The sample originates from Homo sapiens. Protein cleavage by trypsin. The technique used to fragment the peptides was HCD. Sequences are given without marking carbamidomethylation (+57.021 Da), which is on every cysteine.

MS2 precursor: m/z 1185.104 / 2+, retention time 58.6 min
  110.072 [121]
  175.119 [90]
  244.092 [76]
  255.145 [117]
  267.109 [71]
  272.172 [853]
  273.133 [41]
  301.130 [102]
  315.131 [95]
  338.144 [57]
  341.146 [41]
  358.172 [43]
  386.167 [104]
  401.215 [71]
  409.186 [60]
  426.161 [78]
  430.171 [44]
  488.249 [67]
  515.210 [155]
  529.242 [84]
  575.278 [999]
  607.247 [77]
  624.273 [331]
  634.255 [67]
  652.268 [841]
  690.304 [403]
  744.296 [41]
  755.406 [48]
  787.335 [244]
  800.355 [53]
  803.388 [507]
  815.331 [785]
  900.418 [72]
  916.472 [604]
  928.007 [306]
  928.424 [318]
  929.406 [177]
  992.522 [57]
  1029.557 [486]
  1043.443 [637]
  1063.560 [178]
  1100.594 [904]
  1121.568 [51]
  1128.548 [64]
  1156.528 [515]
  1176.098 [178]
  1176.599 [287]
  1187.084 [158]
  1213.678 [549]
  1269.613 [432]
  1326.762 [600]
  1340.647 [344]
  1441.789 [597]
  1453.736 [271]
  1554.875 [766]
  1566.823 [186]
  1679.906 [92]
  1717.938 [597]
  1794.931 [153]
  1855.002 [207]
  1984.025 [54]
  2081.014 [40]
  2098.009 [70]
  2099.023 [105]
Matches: {"AGDAAEHYLDLLALLLDSSEPR": 0.99}
PTMs: none
Formula: C104H165N27O36
Calculated monoisotopic mass: 2368.1911 Da
Explained intensity: 94%
Protein: Fanconi anemia group G protein (FANCG, O15287)
Protein positions: 360-381
Protein's organism: Homo sapiens
Measured neutral mass: 2368.193 Da
Peak assignments: 175.119 y1; 272.172 y2; 401.215 y3; 488.249 y4; 575.278 y5; 690.304 y6; 803.388 y7; 916.472 y8; 1029.557 y9; 1100.594 y10; 1213.678 y11; 1326.762 y12; 1441.789 y13; 1554.875 y14; 1717.938 y15; 1855.002 y16; 928.007 y16²⁺; 1984.025 y17; 992.522 y17²⁺; 1063.560 y19²⁺; 244.092 b3; 315.131 b4; 386.167 b5; 515.210 b6; 652.268 b7; 815.331 b8; 928.424 b9; 1043.443 b10; 1156.528 b11; 1269.613 b12; 1340.647 b13; 1453.736 b14; 1566.823 b15; 1679.906 b16; 1794.931 b17; 255.145 y2-NH3; 634.255 b7-H2O; 358.172 a5; 624.273 a7; 787.335 a8; 900.418 a9; 1176.098 precursor-H2O²⁺; 1176.599 precursor-NH3²⁺; 267.109 int(EH); 273.133 int(HY-CO); 301.130 int(HY); 338.144 int(AEH); 409.186 int(AAEH); 430.171 int(EHY); 529.242 int(HYLD); 110.072 Imm-H